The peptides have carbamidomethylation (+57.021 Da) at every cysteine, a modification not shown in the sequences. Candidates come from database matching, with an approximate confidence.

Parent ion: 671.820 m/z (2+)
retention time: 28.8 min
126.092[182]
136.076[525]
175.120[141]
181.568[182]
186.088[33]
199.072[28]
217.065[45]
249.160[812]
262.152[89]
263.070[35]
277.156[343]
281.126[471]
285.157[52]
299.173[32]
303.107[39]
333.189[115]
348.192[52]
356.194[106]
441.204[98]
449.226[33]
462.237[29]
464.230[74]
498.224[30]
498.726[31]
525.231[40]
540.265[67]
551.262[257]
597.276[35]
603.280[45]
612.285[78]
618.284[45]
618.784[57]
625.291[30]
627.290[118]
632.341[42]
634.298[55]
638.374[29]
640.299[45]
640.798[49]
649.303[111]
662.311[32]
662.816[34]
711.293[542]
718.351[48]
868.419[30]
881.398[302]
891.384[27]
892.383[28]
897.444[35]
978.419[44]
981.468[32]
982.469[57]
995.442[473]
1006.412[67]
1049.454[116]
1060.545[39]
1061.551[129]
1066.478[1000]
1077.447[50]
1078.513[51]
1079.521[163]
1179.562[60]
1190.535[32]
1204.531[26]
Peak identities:
y_1	175.12
y_2	262.15
y_3	333.19
y_4	464.23
y_5	551.26
y_6	711.29
y_7	881.40
y_7(2+)	441.20
y_8	995.44
y_8(2+)	498.22
y_9	1066.48
y_10	1179.56
b_2	277.16
b_3	348.19
b_4	462.24
b_5	632.34
y_8-NH3	978.42
y_9-NH3	1049.45
y_9-NH3(2+)	525.23
a_2	249.16
p-H2O(2+)	662.82
internal AN	186.09
internal NK(ac)	285.16
internal LAN	299.17
internal ANK(ac)	356.19
imm. K(ac)-NH3	126.09
imm. Y	136.08
y_8(2+) isotope	498.73
Sequence: YLANK(ac)CSMASR [0.99]
PTMs: acetylation on K5; Molecular formula: C55H91N17O18S2; Monoisotopic mass: 1341.6169 Da; Intensity explained: 70%; Protein match: Nucleolar protein 56 (NOP56, Q12460); Location: 378-388; Species: Saccharomyces cerevisiae; Measured neutral mass: 1341.625 Da; Residues whose order the peaks leave open: none

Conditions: Species: Saccharomyces cerevisiae. Recorded for this sample: material: cells; medium: medium lacking leucine and uracil. The protease here was trypsin. For these measurements the instrument was Orbitrap Eclipse and fragmentation was done by HCD.